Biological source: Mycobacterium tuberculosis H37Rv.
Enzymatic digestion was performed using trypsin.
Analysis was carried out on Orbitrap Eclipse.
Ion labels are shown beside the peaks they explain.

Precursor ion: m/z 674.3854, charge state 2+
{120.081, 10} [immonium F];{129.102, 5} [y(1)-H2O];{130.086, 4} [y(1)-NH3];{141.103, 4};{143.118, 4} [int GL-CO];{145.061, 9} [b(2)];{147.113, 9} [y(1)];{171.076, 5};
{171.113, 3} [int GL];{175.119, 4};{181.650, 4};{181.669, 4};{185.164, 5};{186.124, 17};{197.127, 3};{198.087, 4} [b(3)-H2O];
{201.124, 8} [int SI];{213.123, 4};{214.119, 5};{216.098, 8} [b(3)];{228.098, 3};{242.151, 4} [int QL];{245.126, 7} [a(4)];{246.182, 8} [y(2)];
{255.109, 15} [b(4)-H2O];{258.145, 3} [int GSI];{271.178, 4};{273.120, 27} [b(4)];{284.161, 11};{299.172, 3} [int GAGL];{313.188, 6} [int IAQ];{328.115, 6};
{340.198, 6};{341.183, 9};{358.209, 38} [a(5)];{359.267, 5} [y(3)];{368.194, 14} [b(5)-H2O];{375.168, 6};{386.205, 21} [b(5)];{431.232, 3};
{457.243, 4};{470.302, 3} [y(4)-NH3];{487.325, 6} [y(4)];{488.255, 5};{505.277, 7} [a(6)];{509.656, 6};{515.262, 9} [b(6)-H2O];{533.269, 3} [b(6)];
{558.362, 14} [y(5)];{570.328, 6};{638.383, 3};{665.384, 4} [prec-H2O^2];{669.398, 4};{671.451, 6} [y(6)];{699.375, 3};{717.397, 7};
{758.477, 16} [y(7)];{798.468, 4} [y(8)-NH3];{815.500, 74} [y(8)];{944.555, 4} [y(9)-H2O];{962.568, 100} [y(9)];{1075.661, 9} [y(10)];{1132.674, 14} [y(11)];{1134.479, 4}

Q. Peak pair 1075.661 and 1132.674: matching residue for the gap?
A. The residue matching the gap of 57.013 is glycine (G), residue mass 57.021.

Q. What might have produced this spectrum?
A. SGAGLFGSIAQLVK
Posterior probability: 99%

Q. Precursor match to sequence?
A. The m/z should be 674.3852 in theory, so the error is +0.3 ppm.

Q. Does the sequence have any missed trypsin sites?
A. No site was missed.

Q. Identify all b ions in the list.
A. b2, b3, b4, b5 and b6.

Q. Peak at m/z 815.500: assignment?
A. m/z 815.500 is due to y(8), that is, the last 8 residues (GSIAQLVK), charge 1+.